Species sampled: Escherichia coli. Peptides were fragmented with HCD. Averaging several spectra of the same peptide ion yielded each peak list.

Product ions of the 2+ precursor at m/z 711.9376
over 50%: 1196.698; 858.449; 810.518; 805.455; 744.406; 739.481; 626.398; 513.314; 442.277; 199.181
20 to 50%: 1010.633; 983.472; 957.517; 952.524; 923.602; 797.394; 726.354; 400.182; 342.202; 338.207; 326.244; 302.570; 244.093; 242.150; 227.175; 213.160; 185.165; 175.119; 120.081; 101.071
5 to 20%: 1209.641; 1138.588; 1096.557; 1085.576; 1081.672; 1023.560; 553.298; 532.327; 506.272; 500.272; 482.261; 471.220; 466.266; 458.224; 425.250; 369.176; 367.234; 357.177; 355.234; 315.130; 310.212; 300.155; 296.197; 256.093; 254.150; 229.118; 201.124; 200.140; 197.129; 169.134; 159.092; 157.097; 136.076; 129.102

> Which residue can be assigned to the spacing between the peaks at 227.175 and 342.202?
Gap: 115.027 | Match: aspartate (D) | Residue mass: 115.027

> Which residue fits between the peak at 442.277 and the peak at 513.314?
The gap amounts to 71.037; the matching residue is alanine (A) at residue mass 71.037.

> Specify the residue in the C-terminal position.
Arginine, i.e. R.

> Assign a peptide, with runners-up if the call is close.
1. LLDASLALLAPLGR | 99%

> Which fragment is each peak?
175.119  y1
199.181  a2
201.124  internal SL
227.175  b2
229.118  internal LD
300.155  internal LDA
342.202  b3
425.250  y4-NH3
442.277  y4
482.261  b5-H2O
500.272  b5
513.314  y5
626.398  y6
739.481  y7
810.518  y8
923.602  y9
1010.633  y10
1081.672  y11
1196.698  y12

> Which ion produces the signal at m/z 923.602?
Peak at m/z 923.602, assigned y9: the last 9 residues (LALLAPLGR), charge 1+.